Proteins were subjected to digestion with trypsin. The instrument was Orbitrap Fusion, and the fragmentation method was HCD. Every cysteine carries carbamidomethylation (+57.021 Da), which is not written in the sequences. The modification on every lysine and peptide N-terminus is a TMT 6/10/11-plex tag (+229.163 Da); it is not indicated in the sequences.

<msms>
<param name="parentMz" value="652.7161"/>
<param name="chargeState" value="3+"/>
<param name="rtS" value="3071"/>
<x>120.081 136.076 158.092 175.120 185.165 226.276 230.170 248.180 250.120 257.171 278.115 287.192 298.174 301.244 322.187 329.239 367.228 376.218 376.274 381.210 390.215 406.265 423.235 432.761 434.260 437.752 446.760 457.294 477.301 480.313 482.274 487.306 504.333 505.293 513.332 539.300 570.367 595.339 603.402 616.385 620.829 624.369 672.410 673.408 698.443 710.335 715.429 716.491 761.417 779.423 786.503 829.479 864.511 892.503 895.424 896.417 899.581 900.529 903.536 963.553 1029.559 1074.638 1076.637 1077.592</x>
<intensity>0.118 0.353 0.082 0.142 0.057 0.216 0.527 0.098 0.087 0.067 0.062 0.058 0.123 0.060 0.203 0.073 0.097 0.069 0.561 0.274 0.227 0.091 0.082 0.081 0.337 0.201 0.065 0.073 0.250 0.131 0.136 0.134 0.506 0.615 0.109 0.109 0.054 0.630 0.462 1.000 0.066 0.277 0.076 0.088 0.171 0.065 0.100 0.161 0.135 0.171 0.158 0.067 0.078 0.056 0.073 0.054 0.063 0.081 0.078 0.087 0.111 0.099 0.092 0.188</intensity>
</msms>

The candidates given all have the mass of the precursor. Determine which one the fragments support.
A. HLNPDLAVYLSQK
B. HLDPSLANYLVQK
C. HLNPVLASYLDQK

B, HLDPSLANYLVQK.

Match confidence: high
Fragment assignments: 136.076 = immonium Y, 230.170 = tag ion, 250.120 = internal-NY-CO, 278.115 = internal-NY, 298.174 = b3 2+, 367.228 = b1, 376.274 = y1, 381.210 = b5-H2O 2+, 390.215 = b5 2+, 437.752 = b6-H2O 2+, 446.760 = b6 2+, 480.313 = b2, 482.274 = b7 2+, 487.306 = y2-NH3, 504.333 = y2, 539.300 = b8 2+, 595.339 = b3, 603.402 = y3, 620.829 = b9 2+, 624.369 = y9-NH3 2+, 672.410 = y10-H2O 2+, 716.491 = y4, 761.417 = b5-H2O, 779.423 = b5, 864.511 = a6, 892.503 = b6, 963.553 = b7, 1077.592 = b8